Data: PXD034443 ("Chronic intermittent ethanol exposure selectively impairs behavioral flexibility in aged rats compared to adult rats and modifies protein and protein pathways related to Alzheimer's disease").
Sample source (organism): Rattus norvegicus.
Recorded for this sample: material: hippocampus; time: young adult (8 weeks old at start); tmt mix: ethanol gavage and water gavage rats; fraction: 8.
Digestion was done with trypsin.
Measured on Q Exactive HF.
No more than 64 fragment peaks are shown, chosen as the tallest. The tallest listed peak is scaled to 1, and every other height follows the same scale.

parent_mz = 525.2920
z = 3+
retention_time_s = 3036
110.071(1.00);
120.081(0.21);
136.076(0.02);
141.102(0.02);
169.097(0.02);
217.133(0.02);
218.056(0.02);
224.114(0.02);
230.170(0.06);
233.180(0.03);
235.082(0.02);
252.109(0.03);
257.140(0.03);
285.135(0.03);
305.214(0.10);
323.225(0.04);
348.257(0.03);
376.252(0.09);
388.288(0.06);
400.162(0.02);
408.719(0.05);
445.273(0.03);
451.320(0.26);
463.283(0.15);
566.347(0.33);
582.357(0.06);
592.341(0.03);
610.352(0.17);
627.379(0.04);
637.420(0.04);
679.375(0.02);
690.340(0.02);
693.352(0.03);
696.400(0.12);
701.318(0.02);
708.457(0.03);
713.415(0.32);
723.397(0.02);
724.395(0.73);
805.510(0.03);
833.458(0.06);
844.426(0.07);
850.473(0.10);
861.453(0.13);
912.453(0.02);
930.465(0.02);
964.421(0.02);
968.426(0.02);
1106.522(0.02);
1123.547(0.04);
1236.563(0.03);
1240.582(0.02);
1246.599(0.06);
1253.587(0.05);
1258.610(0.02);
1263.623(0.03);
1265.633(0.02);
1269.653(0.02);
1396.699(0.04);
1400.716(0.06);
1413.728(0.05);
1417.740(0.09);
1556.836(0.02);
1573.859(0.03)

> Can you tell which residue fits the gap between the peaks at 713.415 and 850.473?
It works out to 137.058, which fits histidine (H) (residue mass 137.059).

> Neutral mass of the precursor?
1572.854 Da, the result of (m/z minus 1.00728) times 3.

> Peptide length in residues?
8 residues long.

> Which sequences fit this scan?
[+304.2071]-ASFNHFDK[+304.2071]
Certainty: 99%
Close rivals: -

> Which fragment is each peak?
451.320 = y1; 566.347 = y2; 713.415 = y3; 850.473 = y4; 376.252 = b1; 463.283 = b2; 610.352 = b3; 724.395 = b4; 861.453 = b5; 1123.547 = b7; 445.273 = b2-18; 592.341 = b3-18; 844.426 = b5-17; 1106.522 = b7-17; 348.257 = a1; 582.357 = a3; 696.400 = a4; 833.458 = a5; 1573.859 = p; 224.114 = NH-28 internal; 252.109 = NH internal; 257.140 = HF-28 internal; 285.135 = HF internal; 400.162 = HFD internal; 110.071 = Imm-H; 120.081 = Imm-F; 305.214 = tag ion

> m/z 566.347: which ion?
The peak at m/z 566.347 comes from y2, that is, the last 2 residues (DK), charge 1+.

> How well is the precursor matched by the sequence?
Error -0.3 ppm vs. calculated m/z 525.2921.